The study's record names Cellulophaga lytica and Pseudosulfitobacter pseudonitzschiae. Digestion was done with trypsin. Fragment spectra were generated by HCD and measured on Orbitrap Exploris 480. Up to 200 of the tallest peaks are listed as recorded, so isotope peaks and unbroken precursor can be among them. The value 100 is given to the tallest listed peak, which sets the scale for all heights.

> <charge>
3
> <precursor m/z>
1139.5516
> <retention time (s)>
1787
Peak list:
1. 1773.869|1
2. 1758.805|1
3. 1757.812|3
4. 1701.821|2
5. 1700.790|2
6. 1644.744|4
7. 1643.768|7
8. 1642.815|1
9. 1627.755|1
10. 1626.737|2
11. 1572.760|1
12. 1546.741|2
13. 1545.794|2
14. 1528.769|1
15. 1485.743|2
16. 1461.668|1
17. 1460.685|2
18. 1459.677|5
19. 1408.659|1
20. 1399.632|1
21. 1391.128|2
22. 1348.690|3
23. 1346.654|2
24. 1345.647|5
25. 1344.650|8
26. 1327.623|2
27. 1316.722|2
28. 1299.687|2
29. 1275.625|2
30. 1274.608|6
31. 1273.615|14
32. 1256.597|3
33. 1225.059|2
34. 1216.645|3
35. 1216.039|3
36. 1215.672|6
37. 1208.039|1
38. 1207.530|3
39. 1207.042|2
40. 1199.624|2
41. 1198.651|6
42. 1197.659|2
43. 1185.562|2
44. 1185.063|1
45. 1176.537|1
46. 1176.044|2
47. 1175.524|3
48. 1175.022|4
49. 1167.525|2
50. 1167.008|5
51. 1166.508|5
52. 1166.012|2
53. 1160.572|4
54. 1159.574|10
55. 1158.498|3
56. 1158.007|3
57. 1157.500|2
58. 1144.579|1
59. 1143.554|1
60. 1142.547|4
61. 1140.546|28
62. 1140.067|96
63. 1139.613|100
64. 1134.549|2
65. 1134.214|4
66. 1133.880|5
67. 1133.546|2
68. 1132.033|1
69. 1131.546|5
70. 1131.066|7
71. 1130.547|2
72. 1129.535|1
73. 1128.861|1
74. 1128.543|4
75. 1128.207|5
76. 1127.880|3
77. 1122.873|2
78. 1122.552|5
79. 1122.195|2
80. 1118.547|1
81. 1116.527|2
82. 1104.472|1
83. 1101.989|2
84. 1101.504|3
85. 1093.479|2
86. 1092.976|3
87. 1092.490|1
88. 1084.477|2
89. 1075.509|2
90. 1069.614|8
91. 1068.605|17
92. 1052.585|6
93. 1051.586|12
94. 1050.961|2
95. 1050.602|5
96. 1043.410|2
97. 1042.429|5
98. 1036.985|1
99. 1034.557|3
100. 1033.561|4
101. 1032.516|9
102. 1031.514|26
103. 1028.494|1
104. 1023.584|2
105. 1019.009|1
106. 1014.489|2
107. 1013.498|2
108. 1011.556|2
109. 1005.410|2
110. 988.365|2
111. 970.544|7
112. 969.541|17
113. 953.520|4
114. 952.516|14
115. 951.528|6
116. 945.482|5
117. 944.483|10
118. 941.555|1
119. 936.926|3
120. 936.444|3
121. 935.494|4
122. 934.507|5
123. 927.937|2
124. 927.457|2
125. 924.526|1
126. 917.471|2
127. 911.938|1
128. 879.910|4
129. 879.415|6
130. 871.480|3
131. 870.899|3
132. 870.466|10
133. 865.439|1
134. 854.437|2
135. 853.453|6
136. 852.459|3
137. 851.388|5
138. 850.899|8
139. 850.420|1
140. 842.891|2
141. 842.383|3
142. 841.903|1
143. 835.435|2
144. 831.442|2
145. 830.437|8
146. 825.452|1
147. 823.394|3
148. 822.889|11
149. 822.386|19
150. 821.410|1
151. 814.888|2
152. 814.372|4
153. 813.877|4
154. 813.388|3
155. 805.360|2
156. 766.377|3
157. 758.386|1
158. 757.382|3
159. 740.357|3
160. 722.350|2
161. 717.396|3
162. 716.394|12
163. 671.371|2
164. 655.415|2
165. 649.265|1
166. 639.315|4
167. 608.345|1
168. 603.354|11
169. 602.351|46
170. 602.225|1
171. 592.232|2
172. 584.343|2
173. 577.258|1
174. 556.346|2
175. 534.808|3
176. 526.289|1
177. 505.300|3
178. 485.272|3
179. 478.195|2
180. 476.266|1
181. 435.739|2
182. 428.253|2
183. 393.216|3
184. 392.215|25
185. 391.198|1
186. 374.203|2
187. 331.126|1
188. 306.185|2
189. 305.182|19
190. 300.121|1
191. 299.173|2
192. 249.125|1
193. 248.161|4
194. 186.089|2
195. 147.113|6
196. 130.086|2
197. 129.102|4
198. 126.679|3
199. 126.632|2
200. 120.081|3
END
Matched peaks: 147.11 y(1) +K | 248.16 y(2) +T | 305.18 y(3) +G | 392.22 y(4) +S | 505.30 y(5) +L | 602.35 y(6) +P | 716.39 y(7) +N | 830.44 y(8) +N | 944.48 y(9) +N | 1031.51 y(10) +S | 1159.57 y(11) +Q | 1273.62 y(12) +N | 1344.65 y(13) +A | 1459.68 y(14) +D | 1643.77 y(16) +PS | 822.39 y(16)^2 | 1700.79 y(17) +G | 850.90 y(17)^2 | 1757.81 y(18) +G | 879.42 y(18)^2 | 1050.96 y(21)^2 +NDN | 1175.02 y(23)^2 +FT | 186.09 b(2) +QG | 299.17 b(3) +L | 757.38 b(7) | 870.47 b(8) +L | 435.74 b(8)^2 | 969.54 b(9) +V | 485.27 b(9)^2 | 1068.61 b(10) +V | 534.81 b(10)^2 | 1215.67 b(11) +F | 608.35 b(11)^2 | 1316.72 b(12) +T | 1545.79 b(14) +ND | 1773.87 b(17) +NGG | 129.10 y(1)-18 | 130.09 y(1)-17 | 374.20 y(4)-18 | 584.34 y(6)-18 | 927.46 y(9)-17 | 1013.50 y(10)-18 | 1014.49 y(10)-17 | 1142.55 y(11)-17 | 1256.60 y(12)-17 | 1327.62 y(13)-17 | 1626.74 y(16)-17 | 813.39 y(16)-18^2 | 813.88 y(16)-17^2 | 842.38 y(17)-17^2 | 870.90 y(18)-17^2 | 1092.49 y(22)-18^2 | 1092.98 y(22)-17^2 | 1166.01 y(23)-18^2 | 1166.51 y(23)-17^2 | 1216.04 y(24)-17^2 | 639.32 b(6)-17 | 740.36 b(7)-17 | 852.46 b(8)-18 | 853.45 b(8)-17 | 951.53 b(9)-18 | 952.52 b(9)-17 | 476.27 b(9)-18^2 | 1050.60 b(10)-18 | 1051.59 b(10)-17 | 526.29 b(10)-17^2 | 1197.66 b(11)-18 | 1198.65 b(11)-17 | 1299.69 b(12)-17 | 1528.77 b(14)-17 | 1642.82 b(15)-17 | 821.41 b(15)-18^2 | 850.42 b(16)-17^2 | 1028.49 b(20)-17^2 | 1185.06 b(23)-17^2 | 1399.63 b(27)-17^2 | 1133.55 prec-18^3 | 1133.88 prec-17^3 | 249.13 internal FT | 300.12 internal PSD | 331.13 internal TND | 428.25 internal NTLV | 478.20 internal FTND | 120.08 Imm-F | 306.19 y(3) 13C | 393.22 y(4) 13C | 603.35 y(6) 13C | 717.40 y(7) 13C | 758.39 b(7) 13C | 814.37 y(16)-17^2 13C | 822.89 y(16)^2 13C | 823.39 y(16)^2 13C2 | 831.44 y(8) 13C | 842.89 y(17)-17^2 13C | 879.91 y(18)^2 13C | 945.48 y(9) 13C | 953.52 b(9)-17 13C | 970.54 b(9) 13C | 1032.52 y(10) 13C | 1052.59 b(10)-17 13C | 1069.61 b(10) 13C | 1093.48 y(22)-17^2 13C | 1134.21 prec-17^3 13C | 1134.55 prec-17^3 13C2 | 1143.55 y(11)-17 13C | 1160.57 y(11) 13C | 1167.01 y(23)-17^2 13C | 1175.52 y(23)^2 13C | 1185.56 b(23)-17^2 13C | 1274.61 y(12) 13C | 1345.65 y(13) 13C | 1346.65 y(13) 13C2 | 1460.69 y(14) 13C | 1758.81 y(18) 13C
Match: QGLDKNTLVVFTNDNGGPSDANQSNNNPLSGTK (very strong, 99%)
Mods: none; Formula: C141H226N44O55; Monoisotopic mass: 3415.6240 Da; Error: +2.6 ppm; Share of listed intensity explained: 59%; Backbone bonds with an ion: 26 of 32; Source protein: Arylsulfatase (Celly_0410, F0RIB9); Position in protein: 270-302; Protein's organism: Cellulophaga lytica; Residues whose order the peaks leave open: Q1-G2, D4-T7, N13-D14, P18-S19